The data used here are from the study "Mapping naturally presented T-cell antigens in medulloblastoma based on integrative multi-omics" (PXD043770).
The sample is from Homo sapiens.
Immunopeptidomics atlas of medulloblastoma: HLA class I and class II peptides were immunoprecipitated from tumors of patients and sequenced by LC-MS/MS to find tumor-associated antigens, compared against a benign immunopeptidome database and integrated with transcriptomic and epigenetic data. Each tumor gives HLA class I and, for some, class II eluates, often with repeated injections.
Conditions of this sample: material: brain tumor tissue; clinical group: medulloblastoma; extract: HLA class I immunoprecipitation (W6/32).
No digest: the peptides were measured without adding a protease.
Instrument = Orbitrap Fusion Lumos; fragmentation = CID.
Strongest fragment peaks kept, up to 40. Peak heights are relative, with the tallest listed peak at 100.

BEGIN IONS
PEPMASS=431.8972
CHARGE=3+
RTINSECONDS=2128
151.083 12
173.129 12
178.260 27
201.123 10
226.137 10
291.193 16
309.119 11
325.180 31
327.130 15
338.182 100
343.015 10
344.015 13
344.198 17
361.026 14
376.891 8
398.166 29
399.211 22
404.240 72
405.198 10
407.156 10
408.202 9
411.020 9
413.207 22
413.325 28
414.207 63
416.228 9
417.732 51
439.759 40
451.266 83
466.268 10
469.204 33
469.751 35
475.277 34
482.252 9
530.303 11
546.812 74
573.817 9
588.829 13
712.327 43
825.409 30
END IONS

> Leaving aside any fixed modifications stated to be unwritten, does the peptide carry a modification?
No.

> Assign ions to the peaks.
338.182 -> y2 +YR, 451.266 -> y3 +L, 226.137 -> y3++, 404.240 -> y6++ +KDL, 439.759 -> y7++ +A, 475.277 -> y8++ +A, 466.268 -> y8-H2O++, 530.303 -> y9-H2O++, 573.817 -> y10-H2O++, 327.130 -> b3-H2O, 398.166 -> b4-H2O, 469.204 -> b5-H2O, 712.327 -> b7-H2O, 825.409 -> b8-H2O, 413.207 -> b8-H2O++, 469.751 -> b9-H2O++

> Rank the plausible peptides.
1) ESQAAKDLLYR (confidence 0.99)

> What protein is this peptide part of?
Sorting nexin-6 (SNX6, Q9UNH7), residues 302 to 312.

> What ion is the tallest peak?
m/z 338.182 is assigned as y2, that is, the last 2 residues (YR), charge 1+.